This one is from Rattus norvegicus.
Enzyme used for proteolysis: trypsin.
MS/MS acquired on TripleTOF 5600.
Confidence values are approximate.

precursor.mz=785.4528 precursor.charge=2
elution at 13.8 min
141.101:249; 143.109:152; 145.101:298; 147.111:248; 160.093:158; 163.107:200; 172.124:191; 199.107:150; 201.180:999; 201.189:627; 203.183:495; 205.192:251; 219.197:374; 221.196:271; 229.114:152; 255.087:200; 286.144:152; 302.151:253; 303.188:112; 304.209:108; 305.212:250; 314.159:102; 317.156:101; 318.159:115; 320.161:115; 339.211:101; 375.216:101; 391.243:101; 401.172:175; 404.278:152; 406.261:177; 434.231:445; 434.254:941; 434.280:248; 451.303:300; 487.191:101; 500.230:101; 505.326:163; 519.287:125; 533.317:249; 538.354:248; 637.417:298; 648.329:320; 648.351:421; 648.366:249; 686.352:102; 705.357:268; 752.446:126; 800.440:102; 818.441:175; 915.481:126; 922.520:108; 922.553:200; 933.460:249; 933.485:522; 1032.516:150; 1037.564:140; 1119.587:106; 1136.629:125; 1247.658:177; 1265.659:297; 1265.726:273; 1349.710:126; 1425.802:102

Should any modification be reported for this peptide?
Yes, it bears an iTRAQ 8-plex tag on the N-terminus and an iTRAQ 8-plex tag on K9.

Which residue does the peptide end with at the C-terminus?
K (lysine).

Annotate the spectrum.
305.21 whole tag, 406.26 a1, 434.25 b1, 505.33 a2, 519.29 y7(2+), 533.32 b2, 538.35 y2, 637.42 y3, 648.35 b3, 752.45 y4, 800.44 b5-H2O, 818.44 b5, 915.48 b6-H2O, 922.55 y6, 933.49 b6, 1037.56 y7, 1119.59 b8, 1136.63 y8

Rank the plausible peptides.
[+304.2054]-EVDGLDVSK[+304.2054], probability 99%

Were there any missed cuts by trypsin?
Missed cleavages: none.

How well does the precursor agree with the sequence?
The calculated m/z equals 785.4508; accordingly, the error equals +2.5 ppm.